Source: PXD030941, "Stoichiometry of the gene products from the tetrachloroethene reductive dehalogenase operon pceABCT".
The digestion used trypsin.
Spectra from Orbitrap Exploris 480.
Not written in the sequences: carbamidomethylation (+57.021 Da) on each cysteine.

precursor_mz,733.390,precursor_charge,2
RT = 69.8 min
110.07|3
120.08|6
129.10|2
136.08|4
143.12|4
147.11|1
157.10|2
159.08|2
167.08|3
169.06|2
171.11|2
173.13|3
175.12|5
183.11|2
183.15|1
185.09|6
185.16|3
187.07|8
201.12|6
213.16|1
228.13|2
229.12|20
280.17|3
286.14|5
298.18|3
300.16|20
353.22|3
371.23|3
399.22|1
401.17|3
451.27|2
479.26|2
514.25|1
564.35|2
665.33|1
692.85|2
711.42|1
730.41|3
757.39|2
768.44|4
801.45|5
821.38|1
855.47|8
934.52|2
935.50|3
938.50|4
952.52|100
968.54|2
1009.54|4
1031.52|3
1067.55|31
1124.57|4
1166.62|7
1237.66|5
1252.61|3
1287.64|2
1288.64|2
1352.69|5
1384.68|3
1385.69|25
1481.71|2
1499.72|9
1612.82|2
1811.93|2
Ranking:
- IDAVDPSGFLYIR (0.99)
Calculated mass: 1464.7613 Da; Bonds covered: 11 of 12; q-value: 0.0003; Residues the ladder does not order: Y11-I12
Annotated peaks: imm(F) 120.08, imm(Y) 136.08, int. AV-CO 143.12, int. PS-CO 157.10, int. PS-H2O 167.08, int. AV 171.11, y1 175.12, int. PS 185.09, a2 201.12, b2 229.12, b3 300.16, a4 371.23, b4 399.22, int. DAVD 401.17, y3 451.27, b5 514.25, y4 564.35, int. PSGFLY 665.33, y5 711.42, y6 768.44, y7 855.47, y8-H2O 934.52, y8-NH3 935.50, y8 952.52, y9 1067.55, y10 1166.62, y11 1237.66, y12 1352.69
Apparently also in the isolation window: EGVPSIINPYDAHALEEAIR/3 at m/z 732.04, with b2 187.07, b3 286.14, y6 730.41, y7 801.45, y8 938.50, y9 1009.54, y10 1124.57, y11 1287.64, y12 1384.68, y16 1811.93